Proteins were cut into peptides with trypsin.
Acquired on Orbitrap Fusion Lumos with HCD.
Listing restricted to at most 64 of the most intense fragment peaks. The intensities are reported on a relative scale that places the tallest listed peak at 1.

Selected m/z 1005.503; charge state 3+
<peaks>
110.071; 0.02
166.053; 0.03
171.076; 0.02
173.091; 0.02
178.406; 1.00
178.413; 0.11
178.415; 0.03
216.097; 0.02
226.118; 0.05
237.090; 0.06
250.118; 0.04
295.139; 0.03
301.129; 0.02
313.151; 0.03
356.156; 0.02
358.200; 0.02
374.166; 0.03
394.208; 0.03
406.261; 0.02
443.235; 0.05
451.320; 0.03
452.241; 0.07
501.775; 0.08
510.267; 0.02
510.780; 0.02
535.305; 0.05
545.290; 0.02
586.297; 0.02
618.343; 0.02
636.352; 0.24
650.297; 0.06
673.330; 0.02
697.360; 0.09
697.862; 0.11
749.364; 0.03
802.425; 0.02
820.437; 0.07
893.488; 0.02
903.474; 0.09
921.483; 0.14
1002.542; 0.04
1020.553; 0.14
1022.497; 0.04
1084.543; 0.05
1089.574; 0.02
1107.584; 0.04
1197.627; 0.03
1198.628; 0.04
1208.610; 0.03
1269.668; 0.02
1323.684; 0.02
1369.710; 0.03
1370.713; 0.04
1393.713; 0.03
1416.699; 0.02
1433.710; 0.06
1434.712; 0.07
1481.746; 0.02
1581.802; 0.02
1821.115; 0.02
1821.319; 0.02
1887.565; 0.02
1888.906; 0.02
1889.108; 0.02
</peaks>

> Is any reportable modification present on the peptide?
Yes, as follows: a TMTpro tag on the N-terminus and oxidation on M26.

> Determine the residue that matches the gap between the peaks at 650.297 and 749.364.
Between the peaks lies a gap of 99.067, matching valine (V), for which the residue mass is 99.068.

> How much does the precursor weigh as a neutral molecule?
3013.487 Da, where the mass equals 3 times (m/z − 1.00728).

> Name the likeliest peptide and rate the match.
(+304.21)-TETPSTVSTNASTPQSVSSVVHYLAM(+15.99)
Match probability: 99%

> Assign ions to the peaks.
H immonium = 110.071 | y1 = 166.053 | y2-CH4SO = 173.091 | y2 = 237.090 | int PQS-H2O = 295.139 | int PQS = 313.151 | int STNA = 374.166 | b1 = 406.261 | b2 = 535.305 | y5-CH4SO = 586.297 | b3-H2O = 618.343 | b3 = 636.352 | y5 = 650.297 | y6 = 749.364 | b5-H2O = 802.425 | b5 = 820.437 | a6 = 893.488 | b6-H2O = 903.474 | b6 = 921.483 | b7-H2O = 1002.542 | b7 = 1020.553 | y9 = 1022.497 | b8-H2O = 1089.574 | b8 = 1107.584 | y13-CH4SO = 1369.710 | y13-CH4SO isotope = 1370.713 | b11 = 1393.713 | y13 = 1433.710 | y13 isotope = 1434.712 | b13 = 1581.802

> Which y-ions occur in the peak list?
y1, y2, y5, y6, y9 and y13.

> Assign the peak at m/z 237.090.
You are looking at y2 at m/z 237.090, which corresponds to the last 2 residues (AM), charge 1+.